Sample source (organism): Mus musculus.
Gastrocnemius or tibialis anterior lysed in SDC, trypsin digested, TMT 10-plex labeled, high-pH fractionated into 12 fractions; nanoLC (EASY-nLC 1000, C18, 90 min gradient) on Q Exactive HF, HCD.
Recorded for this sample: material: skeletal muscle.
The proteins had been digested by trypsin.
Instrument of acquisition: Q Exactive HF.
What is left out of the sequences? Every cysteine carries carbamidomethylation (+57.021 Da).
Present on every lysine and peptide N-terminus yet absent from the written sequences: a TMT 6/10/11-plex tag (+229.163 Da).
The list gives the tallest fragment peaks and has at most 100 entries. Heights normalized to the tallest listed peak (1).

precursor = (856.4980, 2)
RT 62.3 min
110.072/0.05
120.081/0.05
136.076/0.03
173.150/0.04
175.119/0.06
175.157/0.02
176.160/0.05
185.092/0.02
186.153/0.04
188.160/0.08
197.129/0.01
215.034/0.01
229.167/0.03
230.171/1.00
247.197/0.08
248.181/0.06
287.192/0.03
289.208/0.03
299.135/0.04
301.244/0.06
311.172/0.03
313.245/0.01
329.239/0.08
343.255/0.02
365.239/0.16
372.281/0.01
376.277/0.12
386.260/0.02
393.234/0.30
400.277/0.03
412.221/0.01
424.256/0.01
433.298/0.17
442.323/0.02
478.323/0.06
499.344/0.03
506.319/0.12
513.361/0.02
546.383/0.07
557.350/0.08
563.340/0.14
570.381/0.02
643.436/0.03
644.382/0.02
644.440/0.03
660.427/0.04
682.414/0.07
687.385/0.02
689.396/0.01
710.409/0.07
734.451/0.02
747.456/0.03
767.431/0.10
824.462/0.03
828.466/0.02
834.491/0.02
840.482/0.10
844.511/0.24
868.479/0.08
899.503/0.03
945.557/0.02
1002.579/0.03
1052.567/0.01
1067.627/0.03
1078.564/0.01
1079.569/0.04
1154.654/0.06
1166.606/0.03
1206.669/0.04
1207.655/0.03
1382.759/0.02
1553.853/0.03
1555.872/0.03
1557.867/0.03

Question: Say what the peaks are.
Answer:
- y1 +K, 376.277
- y2 +G, 433.298
- y3 +L, 546.383
- y4 +N, 660.427
- y5 +S, 747.456
- y6 +P, 844.511
- y7 +T, 945.557
- y8 +G, 1002.579
- y10 +GF, 1206.669
- b1 +Y, 393.234
- b2 +L, 506.319
- b3 +G, 563.340
- b4 +F, 710.409
- b5 +G, 767.431
- b6 +T, 868.479
- b8 +PS, 1052.567
- b9 +N, 1166.606
- a1, 365.239
- a2, 478.323
- a4, 682.414
- a6, 840.482
- PS internal, 185.092
- PSN internal, 299.135
- PSNL internal, 412.221
- immonium F, 120.081
- immonium Y, 136.076
- whole tag, 230.171

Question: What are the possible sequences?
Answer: YLGFGTPSNLGK (0.99)

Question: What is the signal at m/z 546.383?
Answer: m/z 546.383: y3, the last 3 residues (LGK), charge 1+.